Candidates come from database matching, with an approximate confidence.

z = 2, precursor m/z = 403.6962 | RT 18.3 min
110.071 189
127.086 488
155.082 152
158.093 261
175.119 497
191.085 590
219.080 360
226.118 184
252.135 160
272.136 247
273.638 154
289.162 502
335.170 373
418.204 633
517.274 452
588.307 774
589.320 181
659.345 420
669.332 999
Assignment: M(+15.99)AAVENR (99%)
Monoisotopic mass: 805.3752 Da; Bond coverage: 6 of 6; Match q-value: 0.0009; Peptide ends: one end was not made by the enzyme
Fragment annotation: 175.119 -> y_1, 289.162 -> y_2, 418.204 -> y_3, 517.274 -> y_4, 588.307 -> y_5, 659.345 -> y_6, 219.080 -> b_2, 158.093 -> y_1-NH3, 272.136 -> y_2-NH3, 155.082 -> b_2-CH4SO, 226.118 -> b_3-CH4SO, 191.085 -> a_2

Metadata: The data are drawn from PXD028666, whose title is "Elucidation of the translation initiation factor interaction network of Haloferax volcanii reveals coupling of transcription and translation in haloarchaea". The sample is from Haloferax volcanii. Sample details: material: cytoplasmic extract, nickel affinity eluate; extract: His6-tag co-affinity isolation, tryptic digest. Digestion: trypsin. How were the spectra acquired? On LTQ Orbitrap Velos, using HCD.